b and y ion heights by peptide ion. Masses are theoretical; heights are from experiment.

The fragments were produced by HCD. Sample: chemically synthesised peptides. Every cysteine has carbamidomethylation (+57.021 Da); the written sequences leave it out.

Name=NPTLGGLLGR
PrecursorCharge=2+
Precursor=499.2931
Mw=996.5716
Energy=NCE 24
Product m/z, Relative, Ion
175.119, 1, y1
212.103, 21, b2
232.140, 10, y2
313.151, 9, b3
343.221, 2, y7^2
345.224, 11, y3
393.745, 5, y8^2
426.235, 6, b4
442.272, 46, y9^2
458.309, 4, y4
483.256, 3, b5
515.330, 15, y5
572.352, 100, y6
685.436, 36, y7
786.483, 23, y8
$$$$

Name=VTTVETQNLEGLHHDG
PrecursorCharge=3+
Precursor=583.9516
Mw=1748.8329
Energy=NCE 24
Product m/z, Relative, Ion
201.123, 55, b2
302.171, 3, b3
318.148, 2, y6^2
328.125, 5, y3
382.670, 2, y7^2
401.239, 2, b4
439.212, 2, y8^2
465.184, 10, y4
496.233, 4, y9^2
530.282, 2, b5
560.263, 5, y10^2
578.268, 16, y5
610.786, 20, y11^2
635.290, 17, y6
675.308, 52, y12^2
724.842, 31, y13^2
764.332, 15, y7
775.366, 100, y14^2
825.890, 31, y15^2
873.431, 2, b8
877.416, 4, y8
991.459, 6, y9
1119.518, 2, y10
1220.565, 3, y11
1349.608, 3, y12
$$$$

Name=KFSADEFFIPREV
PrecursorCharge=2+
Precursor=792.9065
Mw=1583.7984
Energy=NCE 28
Product m/z, Relative, Ion
118.086, 1, y1
276.171, 25, b2
363.203, 7, b3
403.230, 3, y3
434.240, 8, b4
500.283, 100, y4
549.267, 22, b5
613.367, 26, y5
669.846, 6, b11^2
678.309, 11, b6
728.859, 4, y12^2
734.367, 10, b12^2
760.435, 29, y6
825.378, 12, b7
907.504, 28, y7
972.446, 13, b8
1036.546, 30, y8
1085.530, 32, b9
1151.573, 19, y9
1222.610, 13, y10
1309.642, 41, y11
1456.711, 16, y12
$$$$